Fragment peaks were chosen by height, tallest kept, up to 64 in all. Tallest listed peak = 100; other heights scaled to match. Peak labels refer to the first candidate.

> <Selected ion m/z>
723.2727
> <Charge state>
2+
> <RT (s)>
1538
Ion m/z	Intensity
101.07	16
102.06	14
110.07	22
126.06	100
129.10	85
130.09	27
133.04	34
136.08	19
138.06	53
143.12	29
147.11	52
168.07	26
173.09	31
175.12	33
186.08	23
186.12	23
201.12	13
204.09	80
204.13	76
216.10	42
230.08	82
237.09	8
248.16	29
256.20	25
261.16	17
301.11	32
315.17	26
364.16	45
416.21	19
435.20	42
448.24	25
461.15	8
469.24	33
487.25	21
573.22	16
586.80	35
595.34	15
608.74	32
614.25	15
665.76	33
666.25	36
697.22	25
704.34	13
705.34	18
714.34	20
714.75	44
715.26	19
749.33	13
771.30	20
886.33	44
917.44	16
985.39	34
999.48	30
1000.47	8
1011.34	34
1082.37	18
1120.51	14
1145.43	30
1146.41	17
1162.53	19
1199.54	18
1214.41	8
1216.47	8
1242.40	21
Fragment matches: 147.11 (y1 +K), 204.13 (y2 +G), 364.16 (y3 +C[Carbamidomethyl]), 435.20 (y4 +A), 749.33 (y7 +NAE), 886.33 (y8 +D[Cation:Na]), 985.39 (y9 +V), 1145.43 (y10 +C[Carbamidomethyl]), 573.22 (y10^2+), 1216.47 (y11 +A), 608.74 (y11^2+), 665.76 (y12^2+ +N), 230.08 (b2 +DN), 301.11 (b3 +A), 461.15 (b4 +C[Carbamidomethyl]), 697.22 (b6 +VD[Cation:Na]), 1011.34 (b9 +NAE), 1082.37 (b10 +A), 1242.40 (b11 +C[Carbamidomethyl]), 129.10 (y1-H2O), 130.09 (y1-NH3), 186.12 (y2-H2O), 1214.41 (a11), 714.75 (parent-NH3^2+), 102.06 (E immonium), 133.04 (C(cam) immonium)
Rank 1: DNAC[Carbamidomethyl]VDNAEAC[Carbamidomethyl]GK with a sodium ion in place of a proton (+21.982 Da) (unlocalised) [good]
Source protein: VSP with INR (GL50803_0014586, A0A644F893)
Residues: 186-198
Neutral mass: 1444.531 Da

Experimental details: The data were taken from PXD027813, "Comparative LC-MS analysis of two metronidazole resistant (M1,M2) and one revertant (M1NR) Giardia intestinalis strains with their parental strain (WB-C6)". Organism: Giardia lamblia ATCC 50803. Digest: trypsin. Fragmentation was carried out by HCD, with Q Exactive Plus as the instrument.